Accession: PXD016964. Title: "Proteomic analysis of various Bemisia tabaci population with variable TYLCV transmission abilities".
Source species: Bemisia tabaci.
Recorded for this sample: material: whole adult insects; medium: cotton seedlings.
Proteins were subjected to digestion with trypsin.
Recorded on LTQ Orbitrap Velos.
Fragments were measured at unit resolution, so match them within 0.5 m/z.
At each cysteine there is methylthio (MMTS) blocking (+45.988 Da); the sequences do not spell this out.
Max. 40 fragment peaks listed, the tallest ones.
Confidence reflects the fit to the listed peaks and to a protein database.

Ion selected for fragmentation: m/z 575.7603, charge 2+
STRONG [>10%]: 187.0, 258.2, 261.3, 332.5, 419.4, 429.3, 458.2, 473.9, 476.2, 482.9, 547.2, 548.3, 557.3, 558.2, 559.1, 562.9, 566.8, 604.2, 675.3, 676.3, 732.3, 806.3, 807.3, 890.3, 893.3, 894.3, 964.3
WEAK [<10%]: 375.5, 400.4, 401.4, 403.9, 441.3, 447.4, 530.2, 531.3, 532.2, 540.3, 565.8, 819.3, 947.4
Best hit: GEASMQQSAGGK
Posterior probability: 99%
PTMs: none | Error: -2.1 ppm | Cleavages seen: 8 of 11 | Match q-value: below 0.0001 | Protein's organism: Bemisia tabaci | Observed mass: 1149.506 Da | Order not shown by the fragments: G1-E2, G10-K12
Peak annotations: 187.0 b2, 258.2 b3, 261.3 y3, 403.9 y8²⁺, 419.4 y5, 447.4 y9²⁺, 458.2 b5-H2O, 476.2 b5, 482.9 y10²⁺, 530.2 y6-NH3, 547.2 y6, 548.3 y6 iso1, 566.8 prec-H2O²⁺, 604.2 b6, 675.3 y7, 676.3 y7 iso1, 732.3 b7, 806.3 y8, 807.3 y8 iso1, 819.3 b8, 890.3 b9, 893.3 y9, 894.3 y9 iso1, 964.3 y10